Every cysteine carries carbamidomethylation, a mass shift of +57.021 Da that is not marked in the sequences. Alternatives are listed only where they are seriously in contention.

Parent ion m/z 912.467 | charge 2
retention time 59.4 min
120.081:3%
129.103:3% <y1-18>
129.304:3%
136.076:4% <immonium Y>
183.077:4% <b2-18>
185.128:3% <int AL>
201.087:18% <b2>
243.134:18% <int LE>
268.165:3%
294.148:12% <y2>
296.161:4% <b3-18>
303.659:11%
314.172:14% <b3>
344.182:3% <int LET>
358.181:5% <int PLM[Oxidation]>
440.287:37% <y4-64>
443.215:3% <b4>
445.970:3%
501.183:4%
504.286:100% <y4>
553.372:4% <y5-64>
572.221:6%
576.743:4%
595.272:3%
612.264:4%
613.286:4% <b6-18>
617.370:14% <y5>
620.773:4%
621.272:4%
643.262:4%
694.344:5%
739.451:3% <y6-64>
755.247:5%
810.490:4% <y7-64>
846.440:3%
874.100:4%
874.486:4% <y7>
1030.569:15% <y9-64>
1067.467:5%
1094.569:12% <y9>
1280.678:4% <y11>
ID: EALETSVGYAWLPLM[Oxidation]K
Match confidence: almost certain, 99%
Mods: oxidation on M15
Molecular formula: C84H130N18O25S
Protein match: Dedicator of cytokinesis protein 10 (DOCK10, Q96BY6)
Taxon: Homo sapiens
Neutral mass: 1822.919 Da
Residues the ladder does not order: E1-A2, S6-V7, G8-Y9, A10-W11, P13-L14, M15-K16

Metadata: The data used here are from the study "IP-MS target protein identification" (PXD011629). Recorded for this sample: material: SDS-PAGE gel band of immunoprecipitate; treatment: immunoprecipitation with monoclonal antibody; extract: antibody pull-down, in-gel digest. Digested with trypsin. The fragments were produced by HCD.